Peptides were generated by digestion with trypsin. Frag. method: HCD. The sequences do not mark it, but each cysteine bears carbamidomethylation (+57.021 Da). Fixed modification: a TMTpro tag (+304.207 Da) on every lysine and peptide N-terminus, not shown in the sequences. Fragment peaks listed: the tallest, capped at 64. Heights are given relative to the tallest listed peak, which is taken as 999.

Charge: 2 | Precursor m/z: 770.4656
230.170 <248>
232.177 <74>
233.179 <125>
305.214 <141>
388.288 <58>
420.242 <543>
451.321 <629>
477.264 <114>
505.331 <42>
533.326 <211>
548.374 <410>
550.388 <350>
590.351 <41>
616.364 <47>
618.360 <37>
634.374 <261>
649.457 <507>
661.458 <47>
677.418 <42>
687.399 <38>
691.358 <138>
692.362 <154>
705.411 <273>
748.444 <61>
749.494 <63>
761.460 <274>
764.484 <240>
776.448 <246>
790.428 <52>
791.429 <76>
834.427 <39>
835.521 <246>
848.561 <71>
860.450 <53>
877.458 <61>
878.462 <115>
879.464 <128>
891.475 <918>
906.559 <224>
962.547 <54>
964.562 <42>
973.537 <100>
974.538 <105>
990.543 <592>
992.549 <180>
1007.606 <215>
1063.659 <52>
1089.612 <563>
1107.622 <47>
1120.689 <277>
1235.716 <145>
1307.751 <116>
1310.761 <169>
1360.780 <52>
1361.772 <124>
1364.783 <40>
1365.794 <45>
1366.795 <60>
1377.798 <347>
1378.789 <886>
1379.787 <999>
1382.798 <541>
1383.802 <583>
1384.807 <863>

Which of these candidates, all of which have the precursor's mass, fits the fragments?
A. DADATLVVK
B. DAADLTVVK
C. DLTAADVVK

Answer: C
The b and y ions that match come to 8 for A, 9 for B and 16 for C.

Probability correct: 0.99
Explained peaks:
305.214: whole tag
420.242: b1
451.321: y1
505.331: a2
533.326: b2
550.388: y2
616.364: b3-H2O
634.374: b3
649.457: y3
677.418: a4
687.399: b4-H2O
705.411: b4
761.460: prec-H2O(2+)
764.484: y4
776.448: b5
835.521: y5
891.475: b6
906.559: y6
962.547: a7
990.543: b7
1007.606: y7
1089.612: b8
1120.689: y8